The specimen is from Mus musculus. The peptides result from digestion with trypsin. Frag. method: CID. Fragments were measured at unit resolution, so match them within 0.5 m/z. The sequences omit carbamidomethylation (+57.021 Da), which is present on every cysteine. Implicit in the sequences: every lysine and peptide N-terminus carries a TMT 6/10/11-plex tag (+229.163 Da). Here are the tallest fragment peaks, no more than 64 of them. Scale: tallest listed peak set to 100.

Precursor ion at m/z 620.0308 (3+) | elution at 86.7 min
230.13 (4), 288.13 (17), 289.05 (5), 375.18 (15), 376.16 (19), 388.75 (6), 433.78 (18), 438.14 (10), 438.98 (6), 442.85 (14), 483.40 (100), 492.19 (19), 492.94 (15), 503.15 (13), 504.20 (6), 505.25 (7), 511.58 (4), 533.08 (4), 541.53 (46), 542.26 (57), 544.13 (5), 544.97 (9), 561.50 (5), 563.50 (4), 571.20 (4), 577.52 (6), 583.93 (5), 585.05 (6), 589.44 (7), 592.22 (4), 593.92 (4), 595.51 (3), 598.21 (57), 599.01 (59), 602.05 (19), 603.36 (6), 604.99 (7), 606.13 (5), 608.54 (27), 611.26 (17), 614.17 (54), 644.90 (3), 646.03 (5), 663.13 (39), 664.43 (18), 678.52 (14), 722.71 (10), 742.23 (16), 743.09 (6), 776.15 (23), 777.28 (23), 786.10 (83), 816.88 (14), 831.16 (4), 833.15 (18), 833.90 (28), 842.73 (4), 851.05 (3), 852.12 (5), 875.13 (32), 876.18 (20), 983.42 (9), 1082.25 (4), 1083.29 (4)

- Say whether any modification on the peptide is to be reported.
  No reportable modification.

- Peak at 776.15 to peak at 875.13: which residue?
  gap=98.98; residue=valine (V); residue mass=99.07

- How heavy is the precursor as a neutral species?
  In daltons, 1857.071, from (m/z − 1.00728) × 3.

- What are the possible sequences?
  QLLQATVVLCQSLR - 99%

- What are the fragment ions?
  483.40 [b7-H2O 2+] | 786.10 [b12 2+] | 542.26 [b8 2+] | 598.21 [b9 2+] | 614.17 [precursor-H2O 3+] | 663.13 [y5] | 875.13 [y7] | 776.15 [y6] | 876.18 [y7 isotope] | 492.19 [b7 2+] | 288.13 [y2] | 375.18 [y3] | 678.52 [b10 2+] | 442.85 [b6 2+] | 503.15 [y4] | 438.14 [y7 2+] | 983.42 [b7] | 388.75 [y6 2+]

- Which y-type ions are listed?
  y2, y3, y4, y5, y6 and y7.

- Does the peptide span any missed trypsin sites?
  Zero.

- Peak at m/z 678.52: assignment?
  For m/z 678.52, the assignment is b10 2+: the first 10 residues (QLLQATVVLC), charge 2+.